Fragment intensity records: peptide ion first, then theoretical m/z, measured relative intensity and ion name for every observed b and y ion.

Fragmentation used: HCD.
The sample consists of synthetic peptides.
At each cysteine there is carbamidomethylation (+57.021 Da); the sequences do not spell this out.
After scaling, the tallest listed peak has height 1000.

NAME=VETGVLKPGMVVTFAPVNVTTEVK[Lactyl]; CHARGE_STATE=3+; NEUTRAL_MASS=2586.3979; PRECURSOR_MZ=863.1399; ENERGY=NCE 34
110.071 <52> y1++
229.118 <281> b2
330.166 <43> b3
387.187 <77> b4
447.245 <26> y3
486.256 <112> b5
506.778 <15> b10++
529.790 <133> y9++
548.293 <82> y4
556.313 <33> b11++
565.309 <51> y10++
599.340 <90> b6
649.340 <181> y5
656.371 <27> b13++
727.435 <55> b7
748.409 <87> y6
862.452 <270> y7
881.509 <21> b9
930.992 <18> y17++
961.520 <116> y8
1012.550 <122> b10
1058.573 <1000> y9
1111.618 <212> b11
1129.610 <246> y10
1129.627 <246> y21++
1210.686 <80> b12
1276.678 <107> y11
1311.734 <37> b13
1377.726 <121> y12
1476.794 <25> y13
1529.840 <29> b15
1860.978 <38> y17
END

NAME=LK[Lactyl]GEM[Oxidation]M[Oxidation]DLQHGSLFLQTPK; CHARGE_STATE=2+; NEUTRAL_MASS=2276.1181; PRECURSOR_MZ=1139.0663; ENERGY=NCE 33
147.113 <240> y1
244.166 <1000> y2
314.207 <300> b2
345.213 <427> y3
371.229 <126> b3
473.272 <134> y4
500.271 <98> b4
564.314 <50> y10++
586.356 <178> y5
628.343 <77> y11++
716.316 <46> b12++
733.424 <123> y6
846.508 <78> y7
933.540 <61> y8
990.562 <321> y9
1127.621 <480> y10
1255.679 <116> y11
1368.763 <144> y12
1483.790 <60> y13
END

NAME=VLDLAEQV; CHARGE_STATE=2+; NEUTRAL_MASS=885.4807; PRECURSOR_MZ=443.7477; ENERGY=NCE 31
118.086 <867> y1
213.160 <425> b2
246.145 <254> y2
328.187 <1000> b3
375.187 <60> y3
441.271 <254> b4
446.225 <52> y4
512.308 <342> b5
559.309 <21> y5
641.350 <278> b6
674.336 <50> y6
769.409 <306> b7
787.420 <7> y7
END

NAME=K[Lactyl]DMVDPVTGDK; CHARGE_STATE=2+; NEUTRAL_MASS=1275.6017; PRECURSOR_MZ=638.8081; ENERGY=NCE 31
147.113 <358> y1
262.140 <74> y2
316.150 <792> b2
319.161 <175> y3
379.673 <9> b6++
420.209 <378> y4
447.191 <628> b3
481.237 <14> y9++
508.242 <35> b9++
519.277 <53> y5
546.259 <87> b4
616.330 <1000> y6
661.286 <85> b5
731.357 <394> y7
758.339 <32> b6
830.425 <265> y8
857.407 <36> b7
958.455 <45> b8
961.466 <527> y9
1015.477 <4> b9
1076.493 <309> y10
1130.503 <1> b10
END

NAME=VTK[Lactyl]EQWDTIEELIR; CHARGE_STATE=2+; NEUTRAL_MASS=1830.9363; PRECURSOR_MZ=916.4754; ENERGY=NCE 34
175.119 <338> y1
201.123 <96> b2
288.203 <176> y2
401.239 <119> b3
401.287 <206> y3
530.282 <111> b4
530.330 <260> y4
658.341 <75> b5
659.372 <314> y5
772.456 <184> y6
873.504 <597> y7
988.531 <863> y8
1173.579 <24> b9
1174.610 <1000> y9
1302.669 <624> y10
1431.711 <614> y11
1631.828 <101> y12
1732.875 <25> y13
END

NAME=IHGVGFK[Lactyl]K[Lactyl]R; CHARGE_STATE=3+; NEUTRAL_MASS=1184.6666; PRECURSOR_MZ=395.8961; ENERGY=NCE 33
175.119 <403> y1
188.121 <45> y2++
251.150 <385> b2
288.179 <78> y3++
308.172 <298> b3
361.713 <36> y4++
375.235 <1000> y2
390.224 <8> y5++
407.240 <76> b4
464.262 <201> b5
575.351 <757> y3
611.330 <55> b6
722.420 <69> y4
779.441 <88> y5
935.531 <30> y7
END

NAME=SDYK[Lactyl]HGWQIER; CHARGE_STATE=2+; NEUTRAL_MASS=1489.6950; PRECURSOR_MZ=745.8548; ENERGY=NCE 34
175.119 <384> y1
203.066 <52> b2
304.162 <118> y2
366.130 <37> b3
417.246 <50> y3
463.236 <387> y7++
545.304 <126> y4
563.294 <116> y8++
566.246 <83> b4
644.825 <143> y9++
703.305 <85> b5
731.383 <163> y5
760.326 <69> b6
788.405 <981> y6
925.464 <1000> y7
946.405 <51> b7
1074.464 <73> b8
1125.580 <129> y8
1187.548 <41> b9
1288.643 <40> y9
END

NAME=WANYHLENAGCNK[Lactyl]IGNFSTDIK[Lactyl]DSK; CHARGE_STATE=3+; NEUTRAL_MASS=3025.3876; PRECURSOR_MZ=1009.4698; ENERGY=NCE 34
147.113 <63> y1
234.145 <286> y2
258.124 <85> b2
349.172 <240> y3
372.167 <92> b3
389.203 <26> y6++
535.230 <18> b4
549.288 <685> y4
662.372 <340> y5
672.289 <228> b5
715.799 <60> b12++
777.399 <206> y6
785.373 <219> b6
878.447 <229> y7
914.416 <246> b7
965.479 <548> y8
1028.458 <160> b8
1099.496 <244> b9
1112.547 <270> y9
1156.517 <150> b10
1226.590 <171> y10
1283.611 <1000> y11
1316.548 <28> b11
1396.695 <308> y12
1430.591 <32> b12
1596.812 <24> y13
1800.812 <32> b15
END

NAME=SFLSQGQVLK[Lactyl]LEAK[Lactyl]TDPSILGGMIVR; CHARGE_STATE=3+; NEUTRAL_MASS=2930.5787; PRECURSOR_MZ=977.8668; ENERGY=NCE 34
175.119 <441> y1
235.108 <171> b2
274.187 <37> y2
348.192 <111> b3
521.807 <55> y10++
632.355 <308> y6
745.439 <267> y7
847.431 <97> b8
858.523 <100> y8
945.555 <124> y9
960.515 <100> b9
1042.608 <1000> y10
1157.635 <259> y11
1160.631 <65> b10
1258.682 <240> y12
1458.798 <56> y13
1529.836 <56> y14
END

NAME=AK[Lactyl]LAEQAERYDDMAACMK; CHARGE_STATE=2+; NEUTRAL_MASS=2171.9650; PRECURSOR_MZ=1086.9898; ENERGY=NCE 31
147.113 <835> y1
272.160 <917> b2
278.153 <729> y2
385.245 <1000> b3
456.282 <213> b4
585.324 <87> b5
711.299 <146> y6
713.383 <124> b6
731.844 <751> b12++
784.420 <85> b7
797.364 <543> b13++
832.883 <455> b14++
868.401 <435> b15++
913.463 <187> b8
1051.471 <59> y17++
1069.564 <312> b9
1232.627 <205> b10
1347.654 <721> b11
1462.681 <890> b12
1593.721 <156> b13
1664.758 <375> b14
1717.698 <48> y14
1735.796 <343> b15
END

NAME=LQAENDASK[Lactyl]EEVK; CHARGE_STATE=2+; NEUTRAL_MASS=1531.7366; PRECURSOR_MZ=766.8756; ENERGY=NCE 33
147.113 <192> y1
242.150 <634> b2
246.181 <92> y2
313.187 <169> b3
375.224 <63> y3
442.230 <24> b4
504.266 <123> y4
515.246 <26> b9++
704.383 <129> y5
791.415 <294> y6
862.452 <229> y7
977.479 <191> y8
1091.521 <377> y9
1220.564 <260> y10
1291.601 <1000> y11
END

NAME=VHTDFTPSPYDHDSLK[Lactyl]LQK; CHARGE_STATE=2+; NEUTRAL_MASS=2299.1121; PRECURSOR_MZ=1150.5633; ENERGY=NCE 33
147.113 <71> y1
237.135 <1000> b2
275.171 <103> y2
338.182 <299> b3
388.255 <127> y3
453.209 <289> b4
588.372 <154> y4
600.278 <115> b5
701.325 <200> b6
708.362 <48> y11++
751.878 <41> y12++
788.488 <125> y6
903.515 <58> y7
956.939 <40> b16++
1040.573 <230> y8
1415.717 <98> y11
1502.749 <48> y12
1599.801 <168> y13
1712.755 <46> b15
END

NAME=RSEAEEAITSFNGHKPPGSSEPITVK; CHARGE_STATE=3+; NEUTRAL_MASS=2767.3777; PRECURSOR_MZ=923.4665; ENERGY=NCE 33
147.113 <127> y1
244.140 <38> b2
246.181 <92> y2
347.229 <109> y3
507.777 <37> y10++
556.303 <228> y11++
557.366 <182> y5
573.263 <45> b5
702.305 <43> b6
765.353 <147> b14++
773.342 <78> b7
829.400 <1000> b15++
877.926 <93> b16++
886.427 <126> b8
891.463 <41> y17++
987.474 <60> b9
1014.547 <151> y10
1074.506 <58> b10
1106.517 <187> b21++
1111.599 <974> y11
1221.575 <41> b11
1239.694 <59> y12
1335.618 <115> b12
1392.639 <251> b13
1529.698 <92> b14
1657.793 <97> b15
END